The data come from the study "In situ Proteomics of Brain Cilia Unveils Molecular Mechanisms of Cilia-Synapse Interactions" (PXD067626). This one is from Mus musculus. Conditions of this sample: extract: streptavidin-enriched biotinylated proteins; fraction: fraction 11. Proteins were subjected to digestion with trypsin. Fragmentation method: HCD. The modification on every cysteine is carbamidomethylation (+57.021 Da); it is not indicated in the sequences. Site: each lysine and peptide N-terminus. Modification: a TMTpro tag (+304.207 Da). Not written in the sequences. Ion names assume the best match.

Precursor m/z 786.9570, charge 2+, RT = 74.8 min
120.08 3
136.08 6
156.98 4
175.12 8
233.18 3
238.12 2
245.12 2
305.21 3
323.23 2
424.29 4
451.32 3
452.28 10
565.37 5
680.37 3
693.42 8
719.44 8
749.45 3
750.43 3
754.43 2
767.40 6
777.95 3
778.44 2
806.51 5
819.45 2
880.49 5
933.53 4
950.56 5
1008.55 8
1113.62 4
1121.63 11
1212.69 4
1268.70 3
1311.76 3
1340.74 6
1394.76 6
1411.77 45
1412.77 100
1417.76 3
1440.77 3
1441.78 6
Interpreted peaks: 175.12 (y1+), 680.37 (y6+), 767.40 (y7+), 880.49 (y8+), 1008.55 (y9+), 1121.63 (y10+), 452.28 (b1+), 565.37 (b2+), 693.42 (b3+), 806.51 (b4+), 950.56 (b6+), 1113.62 (b7+), 1212.69 (b8+), 1311.76 (b9+), 245.12 (y2-NH3+), 933.53 (b6-NH3+), 424.29 (a1+), 777.95 (precursor-H2O++), 778.44 (precursor-NH3++), 120.08 (imm. F), 136.08 (imm. Y), 305.21 (cleaved tag)
Peptide: FLQISGYVVSR
P(correct): 0.99
Elemental formula: C67[13C]7H118N16[15N]2O19; Intensity explained: 35%; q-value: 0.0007; Order taken from the database: none